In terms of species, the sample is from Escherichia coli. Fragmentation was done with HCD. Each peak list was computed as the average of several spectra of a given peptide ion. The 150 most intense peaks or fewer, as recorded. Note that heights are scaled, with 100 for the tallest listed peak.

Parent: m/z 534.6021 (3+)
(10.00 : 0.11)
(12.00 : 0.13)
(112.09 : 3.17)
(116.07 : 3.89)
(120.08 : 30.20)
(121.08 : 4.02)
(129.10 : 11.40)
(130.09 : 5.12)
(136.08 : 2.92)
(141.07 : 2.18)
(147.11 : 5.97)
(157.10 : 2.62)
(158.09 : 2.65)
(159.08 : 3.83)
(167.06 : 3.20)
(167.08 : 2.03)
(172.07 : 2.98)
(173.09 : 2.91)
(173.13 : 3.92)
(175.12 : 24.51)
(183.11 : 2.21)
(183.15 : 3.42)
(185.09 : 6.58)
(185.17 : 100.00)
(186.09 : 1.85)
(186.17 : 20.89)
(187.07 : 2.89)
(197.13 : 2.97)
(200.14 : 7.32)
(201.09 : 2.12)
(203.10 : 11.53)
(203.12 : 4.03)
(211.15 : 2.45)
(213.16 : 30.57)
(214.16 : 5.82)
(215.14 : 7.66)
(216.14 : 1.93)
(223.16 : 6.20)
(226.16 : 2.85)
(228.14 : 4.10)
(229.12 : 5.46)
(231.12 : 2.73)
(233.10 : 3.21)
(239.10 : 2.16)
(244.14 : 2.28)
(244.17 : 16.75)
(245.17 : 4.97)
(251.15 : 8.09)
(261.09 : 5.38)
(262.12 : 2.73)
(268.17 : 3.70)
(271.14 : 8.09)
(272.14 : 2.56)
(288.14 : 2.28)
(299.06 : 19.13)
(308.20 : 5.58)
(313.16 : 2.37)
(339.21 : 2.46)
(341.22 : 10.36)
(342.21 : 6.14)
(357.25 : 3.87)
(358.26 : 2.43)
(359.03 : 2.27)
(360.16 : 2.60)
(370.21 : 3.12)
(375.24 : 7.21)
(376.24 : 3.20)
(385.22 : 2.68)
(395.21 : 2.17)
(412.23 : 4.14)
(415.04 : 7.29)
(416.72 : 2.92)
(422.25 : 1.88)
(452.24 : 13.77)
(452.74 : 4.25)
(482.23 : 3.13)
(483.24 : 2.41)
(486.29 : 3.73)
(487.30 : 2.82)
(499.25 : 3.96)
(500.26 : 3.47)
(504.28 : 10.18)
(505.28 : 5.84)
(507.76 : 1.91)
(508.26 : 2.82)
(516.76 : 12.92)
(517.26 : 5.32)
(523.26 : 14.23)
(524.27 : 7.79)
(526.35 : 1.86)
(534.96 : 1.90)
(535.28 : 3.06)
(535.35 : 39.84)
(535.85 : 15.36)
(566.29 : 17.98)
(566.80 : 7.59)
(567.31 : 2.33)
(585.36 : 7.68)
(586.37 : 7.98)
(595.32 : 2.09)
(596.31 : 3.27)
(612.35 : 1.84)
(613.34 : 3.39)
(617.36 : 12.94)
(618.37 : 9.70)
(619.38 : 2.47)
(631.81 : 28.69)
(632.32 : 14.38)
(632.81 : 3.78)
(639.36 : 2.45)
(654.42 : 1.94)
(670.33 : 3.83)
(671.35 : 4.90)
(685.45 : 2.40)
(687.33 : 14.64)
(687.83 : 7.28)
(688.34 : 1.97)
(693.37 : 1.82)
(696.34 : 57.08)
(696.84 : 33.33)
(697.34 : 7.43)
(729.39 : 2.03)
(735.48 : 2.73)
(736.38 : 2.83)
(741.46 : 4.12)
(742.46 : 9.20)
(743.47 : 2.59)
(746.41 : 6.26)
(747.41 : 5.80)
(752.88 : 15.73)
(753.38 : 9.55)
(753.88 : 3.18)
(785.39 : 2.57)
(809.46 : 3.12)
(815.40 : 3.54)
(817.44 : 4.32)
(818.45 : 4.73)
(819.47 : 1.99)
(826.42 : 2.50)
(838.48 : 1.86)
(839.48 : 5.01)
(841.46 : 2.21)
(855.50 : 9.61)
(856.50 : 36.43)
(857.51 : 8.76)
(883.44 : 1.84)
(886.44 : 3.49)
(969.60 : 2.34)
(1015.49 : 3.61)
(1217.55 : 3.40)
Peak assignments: 175.12 = y1 +R, 375.24 = y3 +SI, 504.28 = y4 +E, 617.36 = y5 +L, 746.41 = y6 +E, 817.44 = y7 +A, 251.15 = b2 +HI, 395.21 = b4 +SG, 523.26 = b5 +Q, 670.33 = b6 +F, 158.09 = y1-NH3, 729.39 = y6-NH3, 223.16 = a2, 112.09 = immonium R-NH3, 120.08 = immonium F, 121.08 = immonium F 13C, 376.24 = y3 13C, 505.28 = y4 13C, 524.27 = b5 13C, 618.37 = y5 13C, 619.38 = y5 13C2, 747.41 = y6 13C
Potential peptides: {"HISGQFN(deam)AELESIR": 0.99}
PTMs: deamidation on N7; Elemental formula: C69H108N20O24; Matched intensity: 16%; Bonds covered: 10 of 13; Source protein: Phosphate-specific transport system accessory protein PhoU (phoU, P0A9K7)